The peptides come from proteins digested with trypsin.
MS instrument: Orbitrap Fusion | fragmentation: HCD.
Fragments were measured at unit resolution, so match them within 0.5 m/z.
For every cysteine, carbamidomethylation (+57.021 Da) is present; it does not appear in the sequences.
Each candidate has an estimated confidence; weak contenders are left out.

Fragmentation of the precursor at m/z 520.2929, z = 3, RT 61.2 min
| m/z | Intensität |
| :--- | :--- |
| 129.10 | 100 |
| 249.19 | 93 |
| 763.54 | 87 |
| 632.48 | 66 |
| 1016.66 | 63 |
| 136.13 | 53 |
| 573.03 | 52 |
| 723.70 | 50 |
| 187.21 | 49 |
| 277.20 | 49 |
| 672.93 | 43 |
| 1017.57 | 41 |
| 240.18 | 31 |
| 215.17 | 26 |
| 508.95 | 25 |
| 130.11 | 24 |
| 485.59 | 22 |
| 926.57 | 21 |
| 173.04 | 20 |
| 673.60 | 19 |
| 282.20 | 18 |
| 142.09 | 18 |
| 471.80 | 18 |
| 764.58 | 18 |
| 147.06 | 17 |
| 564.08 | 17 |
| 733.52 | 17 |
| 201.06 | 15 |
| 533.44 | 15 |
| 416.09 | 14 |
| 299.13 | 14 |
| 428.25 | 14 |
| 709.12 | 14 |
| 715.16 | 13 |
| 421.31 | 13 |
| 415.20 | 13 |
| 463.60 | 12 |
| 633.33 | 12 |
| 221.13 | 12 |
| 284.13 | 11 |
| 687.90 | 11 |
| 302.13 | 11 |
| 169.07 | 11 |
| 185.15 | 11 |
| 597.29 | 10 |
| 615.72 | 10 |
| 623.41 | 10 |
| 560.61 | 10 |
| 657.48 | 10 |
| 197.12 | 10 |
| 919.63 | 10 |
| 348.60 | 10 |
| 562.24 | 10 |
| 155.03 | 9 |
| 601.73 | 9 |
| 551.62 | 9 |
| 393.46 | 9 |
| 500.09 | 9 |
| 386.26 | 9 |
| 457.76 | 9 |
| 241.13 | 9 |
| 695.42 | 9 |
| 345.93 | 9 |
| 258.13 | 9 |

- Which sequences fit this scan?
  ITAEKPWTFGPLAK 99%

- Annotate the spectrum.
  129.10 [y1-H2O]; 147.06 [y1]; 187.21 [a2]; 215.17 [b2]; 415.20 [b4]; 428.25 [y4]; 508.95 [y9++]; 573.03 [y10++]; 623.41 [b6-NH3]; 632.48 [y6]; 633.33 [y6 isotope]; 672.93 [y12++]; 723.70 [y13++]; 733.52 [y7]; 919.63 [y8]; 1016.66 [y9]; 1017.57 [y9 isotope]

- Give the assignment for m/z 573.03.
  At m/z 573.03 the ion is y10++, which denotes the last 10 residues (KPWTFGPLAK), charge 2+.

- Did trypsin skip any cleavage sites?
  None were missed.